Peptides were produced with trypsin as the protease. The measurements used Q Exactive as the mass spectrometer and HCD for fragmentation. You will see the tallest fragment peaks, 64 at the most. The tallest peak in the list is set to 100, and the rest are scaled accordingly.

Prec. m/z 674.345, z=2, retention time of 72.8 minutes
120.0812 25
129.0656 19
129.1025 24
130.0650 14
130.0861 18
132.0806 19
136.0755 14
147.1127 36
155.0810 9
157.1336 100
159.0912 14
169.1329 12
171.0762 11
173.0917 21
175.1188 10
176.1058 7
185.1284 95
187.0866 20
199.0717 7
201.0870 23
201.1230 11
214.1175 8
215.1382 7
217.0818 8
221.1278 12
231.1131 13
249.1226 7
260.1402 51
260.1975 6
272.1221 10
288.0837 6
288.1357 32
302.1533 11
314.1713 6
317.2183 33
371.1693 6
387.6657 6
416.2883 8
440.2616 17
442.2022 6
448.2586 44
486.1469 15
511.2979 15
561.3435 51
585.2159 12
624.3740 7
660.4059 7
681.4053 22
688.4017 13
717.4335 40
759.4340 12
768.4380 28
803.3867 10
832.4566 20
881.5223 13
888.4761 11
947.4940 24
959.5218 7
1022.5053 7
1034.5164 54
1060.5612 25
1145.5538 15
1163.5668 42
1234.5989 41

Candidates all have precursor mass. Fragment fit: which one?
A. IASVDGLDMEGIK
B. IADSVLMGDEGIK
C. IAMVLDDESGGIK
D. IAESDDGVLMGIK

Choose D, IAESDDGVLMGIK. Number of matched b and y ions: 6 for A, 6 for B, 6 for C and 14 for D.

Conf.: 99%
Peak identities: y1 +K at 147.1127, y2 +I at 260.1975, y3 +G at 317.2183, y4 +M at 448.2586, y5 +L at 561.3435, y6 +V at 660.4059, y7 +G at 717.4335, y8 +D at 832.4566, y9 +D at 947.4940, y10 +S at 1034.5164, y11 +E at 1163.5668, y12 +A at 1234.5989, b2 +IA at 185.1284, b3 +E at 314.1713, y1-H2O at 129.1025, y1-NH3 at 130.0861, y11-H2O at 1145.5538, a2 at 157.1336, internal AE-CO at 173.0917, internal ES-H2O at 199.0717, internal AE at 201.0870, internal ES at 217.0818, internal DGV at 272.1221, internal DDG at 288.0837, internal LMG at 302.1533